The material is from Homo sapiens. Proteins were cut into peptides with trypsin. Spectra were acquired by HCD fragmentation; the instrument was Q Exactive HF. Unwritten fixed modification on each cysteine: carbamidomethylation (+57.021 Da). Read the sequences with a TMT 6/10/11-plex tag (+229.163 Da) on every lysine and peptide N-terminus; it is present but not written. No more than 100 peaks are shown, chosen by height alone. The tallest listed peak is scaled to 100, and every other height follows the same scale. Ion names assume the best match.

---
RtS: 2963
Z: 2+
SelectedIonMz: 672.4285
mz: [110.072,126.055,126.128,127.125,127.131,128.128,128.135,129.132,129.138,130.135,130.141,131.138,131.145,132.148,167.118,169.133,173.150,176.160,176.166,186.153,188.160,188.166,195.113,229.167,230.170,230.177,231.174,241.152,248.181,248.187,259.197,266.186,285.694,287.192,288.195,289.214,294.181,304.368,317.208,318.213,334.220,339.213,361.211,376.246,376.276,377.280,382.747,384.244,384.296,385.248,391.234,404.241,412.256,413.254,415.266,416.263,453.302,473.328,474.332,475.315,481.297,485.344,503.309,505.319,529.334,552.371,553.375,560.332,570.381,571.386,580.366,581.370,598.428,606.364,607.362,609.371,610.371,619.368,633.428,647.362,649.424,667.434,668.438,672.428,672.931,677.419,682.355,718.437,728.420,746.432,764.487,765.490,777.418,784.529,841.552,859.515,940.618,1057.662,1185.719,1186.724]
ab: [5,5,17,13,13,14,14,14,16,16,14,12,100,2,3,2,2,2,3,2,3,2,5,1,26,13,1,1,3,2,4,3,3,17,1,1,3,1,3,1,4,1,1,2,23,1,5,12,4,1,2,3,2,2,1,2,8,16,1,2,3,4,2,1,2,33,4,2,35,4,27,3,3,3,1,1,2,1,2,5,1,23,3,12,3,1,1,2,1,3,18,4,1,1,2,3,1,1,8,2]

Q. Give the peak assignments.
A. 376.276 (y1); 473.328 (y2); 570.381 (y3); 667.434 (y4); 334.220 (y4^2+); 764.487 (y5); 382.747 (y5^2+); 1057.662 (y8); 529.334 (y8^2+); 287.192 (b1); 384.244 (b2); 481.297 (b3); 580.366 (b4); 677.419 (b5); 552.371 (y3-H2O); 649.424 (y4-H2O); 259.197 (a1); 453.302 (a3); 672.428 (p^2+); 167.118 (int. PP-CO); 195.113 (int. PP); 294.181 (int. PPV); 391.234 (int. PPVP); 230.170 (cleaved tag); 126.128 (reporter ion); 127.125 (reporter ion); 127.131 (reporter ion); 128.128 (reporter ion); 128.135 (reporter ion); 129.132 (reporter ion); 129.138 (reporter ion); 130.135 (reporter ion); 130.141 (reporter ion); 131.138 (reporter ion); 131.145 (reporter ion); 132.148 (reporter ion isotope); 231.174 (cleaved tag isotope); 288.195 (b1 isotope); 377.280 (y1 isotope); 385.248 (b2 isotope); 474.332 (y2 isotope); 553.375 (y3-H2O isotope); 571.386 (y3 isotope); 581.370 (b4 isotope); 668.438 (y4 isotope); 672.931 (p^2+ isotope); 765.490 (y5 isotope)

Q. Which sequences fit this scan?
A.
* GPPVPPPPK [99%]

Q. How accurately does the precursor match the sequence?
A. The calculated m/z is 672.4262, so the error is +3.4 ppm.

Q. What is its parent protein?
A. Myc box-dependent-interacting protein 1 (BIN1, O00499), residues 338 to 346.

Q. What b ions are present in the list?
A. b1, b2, b3, b4 and b5.

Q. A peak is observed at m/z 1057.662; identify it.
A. At m/z 1057.662 the ion is y8, which denotes the last 8 residues (PPVPPPPK), charge 1+.